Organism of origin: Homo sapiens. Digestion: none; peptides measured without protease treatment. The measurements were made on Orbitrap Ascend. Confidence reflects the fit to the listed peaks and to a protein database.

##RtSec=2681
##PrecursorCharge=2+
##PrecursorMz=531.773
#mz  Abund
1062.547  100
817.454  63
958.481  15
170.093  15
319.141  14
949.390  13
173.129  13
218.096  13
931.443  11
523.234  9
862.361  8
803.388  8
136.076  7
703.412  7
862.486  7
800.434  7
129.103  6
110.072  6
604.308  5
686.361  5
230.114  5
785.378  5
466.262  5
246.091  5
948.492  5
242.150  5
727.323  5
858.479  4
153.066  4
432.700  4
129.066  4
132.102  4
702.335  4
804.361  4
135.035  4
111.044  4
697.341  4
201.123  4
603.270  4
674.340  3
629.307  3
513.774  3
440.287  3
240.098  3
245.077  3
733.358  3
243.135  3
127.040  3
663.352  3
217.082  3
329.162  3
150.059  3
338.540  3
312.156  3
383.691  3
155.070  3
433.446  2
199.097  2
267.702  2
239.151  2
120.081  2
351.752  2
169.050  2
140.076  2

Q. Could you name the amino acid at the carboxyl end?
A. Leucine or isoleucine, written L/I.

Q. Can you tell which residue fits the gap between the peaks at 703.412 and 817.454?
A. Taking the difference yields 114.042, in agreement with asparagine (N), residue mass 114.043.

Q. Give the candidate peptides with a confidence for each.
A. {"NMNSRVTQL": "99%"}

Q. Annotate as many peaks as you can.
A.
132.102	y1+
218.096	a2+
242.150	y2-H2O+
243.135	y2-NH3+
246.091	b2+
603.270	b5+
674.340	a6+
702.335	b6+
703.412	y6+
785.378	b7-H2O+
800.434	y7-NH3+
803.388	b7+
817.454	y7+
931.443	b8+
948.492	y8+

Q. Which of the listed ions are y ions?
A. y1, y6, y7 and y8.